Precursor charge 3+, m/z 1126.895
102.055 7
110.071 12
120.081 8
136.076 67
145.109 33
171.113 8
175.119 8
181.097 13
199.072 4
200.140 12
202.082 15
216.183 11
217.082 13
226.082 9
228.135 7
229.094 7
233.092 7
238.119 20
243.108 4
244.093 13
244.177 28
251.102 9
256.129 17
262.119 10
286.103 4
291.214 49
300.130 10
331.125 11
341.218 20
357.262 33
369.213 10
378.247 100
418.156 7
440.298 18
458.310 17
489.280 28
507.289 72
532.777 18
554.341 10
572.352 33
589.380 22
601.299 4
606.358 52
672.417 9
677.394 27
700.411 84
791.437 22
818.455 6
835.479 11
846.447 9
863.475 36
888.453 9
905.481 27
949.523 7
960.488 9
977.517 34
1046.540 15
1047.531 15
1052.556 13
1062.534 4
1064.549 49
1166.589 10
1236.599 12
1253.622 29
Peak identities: {"291.214": "y1 +K(itraq4)", "378.247": "y2 +S", "507.289": "y3 +E", "606.358": "y4 +V", "677.394": "y5 +A", "791.437": "y6 +N", "905.481": "y7 +N", "1052.556": "y8 +F", "1166.589": "y9 +N", "1253.622": "y10 +S", "244.177": "b1 +(itraq4)-V", "357.262": "b2 +I", "458.310": "b3 +T", "572.352": "b4 +N", "700.411": "b5 +Q", "863.475": "b6 +Y", "977.517": "b7 +N", "1064.549": "b8 +S", "489.280": "y3-H2O", "888.453": "y7-NH3", "1236.599": "y10-NH3", "440.298": "b3-H2O", "554.341": "b4-H2O", "846.447": "b6-NH3", "960.488": "b7-NH3", "1046.540": "b8-H2O", "1047.531": "b8-NH3", "216.183": "a1", "672.417": "a5", "835.479": "a6", "949.523": "a7", "171.113": "int GL", "199.072": "int SE-H2O", "200.140": "int NI-CO", "202.082": "int NS", "217.082": "int SE", "226.082": "int EN-H2O", "228.135": "int NI", "229.094": "int NN", "233.092": "int YS-H2O", "238.119": "int PTG-H2O", "243.108": "int NQ", "244.093": "int EN", "251.102": "int YS", "256.129": "int PTG", "262.119": "int NF", "300.130": "int NNA", "331.125": "int SEN", "369.213": "int PTGL", "418.156": "int SSEN", "102.055": "immonium E", "120.081": "immonium F", "136.076": "immonium Y", "145.109": "intact tag"}
Peptide call: (itraq4)-VITNQYNSPTGLYSSENISNFNNAVESK(itraq4)
Conf.: 0.99
Lower-ranked matches: none in contention
Modified residues: an iTRAQ 4-plex tag on the N-terminus and an iTRAQ 4-plex tag on K28
Elemental formula: C141[13C]6H228N38[15N]2O51
Calculated monoisotopic mass: 3377.6619 Da
Bonds covered: 18 of 27
Taxon: Mus musculus
Measured neutral mass: 3377.663 Da
Stretches of unproven order: P9-I18

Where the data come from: Source species: Mus musculus. Conditions of this sample: material: primary astrocytes; extract: singly phosphorylated peptides; fraction: 2. Protease: trypsin. Source instrument: Q Exactive.